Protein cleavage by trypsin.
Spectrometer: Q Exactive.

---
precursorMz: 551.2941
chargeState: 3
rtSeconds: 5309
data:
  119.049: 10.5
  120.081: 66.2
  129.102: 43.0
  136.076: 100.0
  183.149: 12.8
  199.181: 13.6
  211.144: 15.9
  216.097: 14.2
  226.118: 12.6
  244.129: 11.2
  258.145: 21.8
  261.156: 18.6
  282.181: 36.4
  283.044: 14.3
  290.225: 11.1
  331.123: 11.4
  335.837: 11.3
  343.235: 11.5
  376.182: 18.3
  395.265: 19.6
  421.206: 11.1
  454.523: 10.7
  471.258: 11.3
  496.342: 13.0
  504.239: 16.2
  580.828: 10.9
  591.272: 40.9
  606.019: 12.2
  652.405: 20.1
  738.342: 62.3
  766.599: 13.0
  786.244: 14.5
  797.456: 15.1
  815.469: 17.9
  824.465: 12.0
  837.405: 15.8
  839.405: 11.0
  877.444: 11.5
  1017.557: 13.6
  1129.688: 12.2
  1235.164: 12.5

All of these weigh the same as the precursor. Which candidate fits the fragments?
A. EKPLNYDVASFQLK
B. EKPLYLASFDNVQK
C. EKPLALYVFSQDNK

Candidate C.

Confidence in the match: 99%
Annotation:
120.081: Imm-F
129.102: y1-H2O
136.076: Imm-Y
183.149: int. PL-CO
211.144: int. PL
216.097: int. SQ
244.129: y2-NH3
258.145: b2
261.156: y2
282.181: int. PLA
331.123: int. SQD
376.182: y3
395.265: int. PLAL
504.239: y4
591.272: y5
652.405: b6
738.342: y6
797.456: b7-H2O
815.469: b7
837.405: y7